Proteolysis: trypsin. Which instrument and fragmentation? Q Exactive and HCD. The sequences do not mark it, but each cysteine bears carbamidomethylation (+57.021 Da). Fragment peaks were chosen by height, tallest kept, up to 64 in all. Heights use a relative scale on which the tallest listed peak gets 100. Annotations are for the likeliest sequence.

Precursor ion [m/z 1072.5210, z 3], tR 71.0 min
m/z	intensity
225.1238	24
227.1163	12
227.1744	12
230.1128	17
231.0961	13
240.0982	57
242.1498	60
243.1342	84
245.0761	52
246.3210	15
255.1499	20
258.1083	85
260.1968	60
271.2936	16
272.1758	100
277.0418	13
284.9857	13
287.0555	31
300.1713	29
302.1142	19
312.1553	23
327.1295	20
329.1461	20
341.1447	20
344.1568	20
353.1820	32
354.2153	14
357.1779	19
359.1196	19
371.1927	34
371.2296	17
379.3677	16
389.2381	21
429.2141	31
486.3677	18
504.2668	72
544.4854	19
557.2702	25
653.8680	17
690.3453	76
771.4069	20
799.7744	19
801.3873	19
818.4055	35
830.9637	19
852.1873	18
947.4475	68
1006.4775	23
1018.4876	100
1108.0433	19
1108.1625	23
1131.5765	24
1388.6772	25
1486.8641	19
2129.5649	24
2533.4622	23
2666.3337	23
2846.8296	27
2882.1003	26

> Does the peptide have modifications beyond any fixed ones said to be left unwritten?
None.

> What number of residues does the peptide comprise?
Peptide length = 26 residues.

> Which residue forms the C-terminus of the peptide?
K = lysine.

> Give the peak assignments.
260.1968 [y2+]; 389.2381 [y3+]; 504.2668 [y4+]; 690.3453 [y5+]; 818.4055 [y6+]; 947.4475 [y7+]; 1018.4876 [y8+]; 1131.5765 [y9+]; 1388.6772 [y11+]; 300.1713 [b2+]; 429.2141 [b3+]; 557.2702 [b4+]; 771.4069 [b6+]; 371.2296 [y3-H2O+]; 801.3873 [y6-NH3+]; 272.1758 [a2+]; 329.1461 [int. AEQ]; 344.1568 [int. QSQ]; 353.1820 [int. LEQ-H2O]; 357.1779 [int. LEN]; 359.1196 [int. END]; 371.1927 [int. LEQ]

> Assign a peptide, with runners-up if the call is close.
WLEQTLENDELQSQLEQLAEQWDELK
Probability: 99%
Other contenders: n/a